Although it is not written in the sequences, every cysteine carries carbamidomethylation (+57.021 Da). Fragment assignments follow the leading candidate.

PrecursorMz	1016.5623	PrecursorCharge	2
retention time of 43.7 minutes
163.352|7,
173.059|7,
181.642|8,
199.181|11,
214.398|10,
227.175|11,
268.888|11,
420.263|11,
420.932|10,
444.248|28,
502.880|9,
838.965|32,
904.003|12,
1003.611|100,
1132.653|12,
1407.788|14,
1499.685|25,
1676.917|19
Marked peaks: 1003.611 is y9, 1132.653 is y10, 1407.788 is y12, 1676.917 is y15, 838.965 is y15 2+, 227.175 is b2, 199.181 is a2, 420.263 is PPPK internal
Peptide matches:
- ILEPTAFQEPPPKPSRPK (90%)
Modifications: none
Monoisotopic mass: 2031.1153 Da
Bonds covered: 5 of 17
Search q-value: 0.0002
Order taken from the database: P4-A6, F7-Q8, P10-K18

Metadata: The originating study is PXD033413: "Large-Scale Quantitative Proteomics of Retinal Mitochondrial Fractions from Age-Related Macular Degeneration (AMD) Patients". Biological source: Homo sapiens. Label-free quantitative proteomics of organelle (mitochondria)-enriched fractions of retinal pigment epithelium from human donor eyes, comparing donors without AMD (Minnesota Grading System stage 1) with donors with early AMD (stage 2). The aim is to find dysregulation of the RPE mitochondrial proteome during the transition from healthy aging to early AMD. The sample: material: retinal pigment epithelium, organelle-enriched fraction; clinical group: early AMD (Minnesota Grading System stage 2). The sample was digested using trypsin. Mass spectrometer used: Orbitrap Fusion Lumos.